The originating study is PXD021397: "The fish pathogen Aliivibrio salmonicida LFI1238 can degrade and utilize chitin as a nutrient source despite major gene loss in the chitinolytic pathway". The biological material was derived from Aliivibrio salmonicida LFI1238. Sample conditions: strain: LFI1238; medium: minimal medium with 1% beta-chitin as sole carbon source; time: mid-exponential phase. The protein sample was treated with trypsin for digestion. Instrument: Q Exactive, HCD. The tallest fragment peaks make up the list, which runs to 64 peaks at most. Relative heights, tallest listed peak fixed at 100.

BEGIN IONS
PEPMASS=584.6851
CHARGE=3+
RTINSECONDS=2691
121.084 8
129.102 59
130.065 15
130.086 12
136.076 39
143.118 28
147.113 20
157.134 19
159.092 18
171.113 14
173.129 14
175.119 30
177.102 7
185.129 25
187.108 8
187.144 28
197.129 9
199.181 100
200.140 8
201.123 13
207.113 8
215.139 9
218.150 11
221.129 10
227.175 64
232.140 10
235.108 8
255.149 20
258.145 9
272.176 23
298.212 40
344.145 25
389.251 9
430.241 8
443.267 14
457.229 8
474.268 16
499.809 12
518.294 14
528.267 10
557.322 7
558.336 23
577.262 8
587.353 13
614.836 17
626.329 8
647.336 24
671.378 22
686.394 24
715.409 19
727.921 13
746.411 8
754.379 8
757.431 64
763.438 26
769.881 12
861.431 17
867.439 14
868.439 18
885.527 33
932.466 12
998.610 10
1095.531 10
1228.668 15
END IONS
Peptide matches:
1. LLALIDDLKAQGVNIR	very high, 99%
Mods: none | Intensity explained: 49% | Cleavages seen: 11 of 15 | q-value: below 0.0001 | Measured neutral mass: 1751.033 Da
Assignments: int(LA-CO) (157.134) | y1 (175.119) | int(LA) (185.129) | a2 (199.181) | int(KA) (200.140) | b2 (227.175) | b3 (298.212) | int(IDD) (344.145) | y8^2+ (443.267) | int(LIDD) (457.229) | y9^2+ (499.809) | y10^2+ (557.322) | y5 (558.336) | y11^2+ (614.836) | y12^2+ (671.378) | y6 (686.394) | y13^2+ (727.921) | y7 (757.431) | y14^2+ (763.438) | y8 (885.527) | y9 (998.610) | y11 (1228.668)